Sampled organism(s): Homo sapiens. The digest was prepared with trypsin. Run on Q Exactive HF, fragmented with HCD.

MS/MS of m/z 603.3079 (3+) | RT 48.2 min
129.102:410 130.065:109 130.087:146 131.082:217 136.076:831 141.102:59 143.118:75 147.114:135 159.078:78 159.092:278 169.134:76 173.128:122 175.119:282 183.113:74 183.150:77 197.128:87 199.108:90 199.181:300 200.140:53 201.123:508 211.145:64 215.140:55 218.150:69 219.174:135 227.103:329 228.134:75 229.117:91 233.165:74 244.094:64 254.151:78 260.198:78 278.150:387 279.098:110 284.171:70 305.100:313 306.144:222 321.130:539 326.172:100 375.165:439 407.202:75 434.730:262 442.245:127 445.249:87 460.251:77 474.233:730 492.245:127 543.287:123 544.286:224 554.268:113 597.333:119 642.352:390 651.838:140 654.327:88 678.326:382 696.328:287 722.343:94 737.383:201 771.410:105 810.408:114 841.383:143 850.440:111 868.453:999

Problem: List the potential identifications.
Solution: (+57.02)-TFSVWYVPEVTGTHK
Estimated confidence: 90%

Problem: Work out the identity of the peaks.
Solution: 129.102 is y1-H2O | 130.087 is y1-NH3 | 131.082 is a1 | 136.076 is Y immonium | 147.114 is y1 | 159.078 is b1 | 159.092 is W immonium | 169.134 is int. VP-CO | 173.128 is int. VT-CO | 183.113 is int. VT-H2O | 197.128 is int. VP | 199.108 is int. PE-CO | 201.123 is int. VT | 227.103 is int. PE | 229.117 is int. EV | 278.150 is a2 | 284.171 is y2 | 306.144 is b2 | 326.172 is int. VPE | 375.165 is b3-H2O | 434.730 is y8 2+ | 442.245 is y4 | 474.233 is b4-H2O | 492.245 is b4 | 543.287 is y5 | 642.352 is y6 | 678.326 is b5 | 771.410 is y7 | 841.383 is b6 | 850.440 is y8-H2O | 868.453 is y8